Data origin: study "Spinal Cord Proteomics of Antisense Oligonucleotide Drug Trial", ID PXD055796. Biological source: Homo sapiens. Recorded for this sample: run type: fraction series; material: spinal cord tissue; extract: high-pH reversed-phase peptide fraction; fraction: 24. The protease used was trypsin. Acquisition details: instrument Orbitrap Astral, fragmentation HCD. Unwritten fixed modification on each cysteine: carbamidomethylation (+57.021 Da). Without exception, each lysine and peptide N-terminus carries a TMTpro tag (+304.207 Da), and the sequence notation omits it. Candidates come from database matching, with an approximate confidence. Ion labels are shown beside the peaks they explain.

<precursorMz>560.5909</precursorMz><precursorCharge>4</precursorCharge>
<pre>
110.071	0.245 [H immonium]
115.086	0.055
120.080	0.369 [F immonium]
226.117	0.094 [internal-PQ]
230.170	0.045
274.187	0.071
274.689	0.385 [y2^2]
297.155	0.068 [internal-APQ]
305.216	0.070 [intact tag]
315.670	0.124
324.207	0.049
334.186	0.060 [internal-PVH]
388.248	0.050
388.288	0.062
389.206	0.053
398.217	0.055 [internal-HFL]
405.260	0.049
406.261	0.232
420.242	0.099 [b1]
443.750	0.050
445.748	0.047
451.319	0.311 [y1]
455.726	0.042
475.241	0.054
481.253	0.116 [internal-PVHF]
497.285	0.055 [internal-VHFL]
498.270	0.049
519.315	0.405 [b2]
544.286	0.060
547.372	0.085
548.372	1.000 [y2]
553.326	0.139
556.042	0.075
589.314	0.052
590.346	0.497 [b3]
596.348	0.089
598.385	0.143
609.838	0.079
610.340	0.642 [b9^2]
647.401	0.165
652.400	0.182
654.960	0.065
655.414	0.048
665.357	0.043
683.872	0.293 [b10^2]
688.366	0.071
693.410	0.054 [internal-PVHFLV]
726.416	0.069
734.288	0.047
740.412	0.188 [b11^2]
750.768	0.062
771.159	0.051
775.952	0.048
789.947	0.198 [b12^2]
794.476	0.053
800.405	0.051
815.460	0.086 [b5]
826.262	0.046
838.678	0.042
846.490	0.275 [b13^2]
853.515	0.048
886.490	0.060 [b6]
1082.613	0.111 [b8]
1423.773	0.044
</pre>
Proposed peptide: DVAPQAPVHFLVIPK
Confidence: very high
Next best: -
Calculated monoisotopic mass: 2238.3386 Da
Precursor mass error: -1.8 ppm
Explained intensity: 66%
Bonds covered: 12 of 14
Species: Homo sapiens